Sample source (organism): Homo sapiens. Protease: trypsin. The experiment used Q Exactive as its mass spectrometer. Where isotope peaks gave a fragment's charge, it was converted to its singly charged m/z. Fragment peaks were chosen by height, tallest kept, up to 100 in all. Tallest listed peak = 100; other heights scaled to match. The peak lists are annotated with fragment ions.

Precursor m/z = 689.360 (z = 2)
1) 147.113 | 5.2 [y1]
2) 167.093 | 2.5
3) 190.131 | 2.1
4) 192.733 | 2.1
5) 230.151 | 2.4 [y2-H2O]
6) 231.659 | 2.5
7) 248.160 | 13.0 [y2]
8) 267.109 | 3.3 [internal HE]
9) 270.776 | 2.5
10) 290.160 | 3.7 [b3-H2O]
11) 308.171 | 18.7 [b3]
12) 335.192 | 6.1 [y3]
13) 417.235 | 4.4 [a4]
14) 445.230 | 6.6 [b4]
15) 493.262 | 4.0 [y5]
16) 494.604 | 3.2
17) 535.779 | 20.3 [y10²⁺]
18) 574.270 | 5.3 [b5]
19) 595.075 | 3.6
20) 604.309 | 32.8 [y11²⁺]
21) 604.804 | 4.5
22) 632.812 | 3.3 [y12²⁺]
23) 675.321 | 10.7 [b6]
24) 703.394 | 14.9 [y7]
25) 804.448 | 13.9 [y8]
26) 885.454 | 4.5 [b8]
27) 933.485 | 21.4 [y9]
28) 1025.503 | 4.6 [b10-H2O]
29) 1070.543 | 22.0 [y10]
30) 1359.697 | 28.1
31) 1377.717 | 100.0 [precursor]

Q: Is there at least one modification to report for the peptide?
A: None.

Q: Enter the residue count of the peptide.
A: It contains 13 residues.

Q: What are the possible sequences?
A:
1. IGHHETPLSASTK (99%)

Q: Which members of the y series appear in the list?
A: y1, y2, y3, y5, y7, y8, y9, y10, y11 and y12.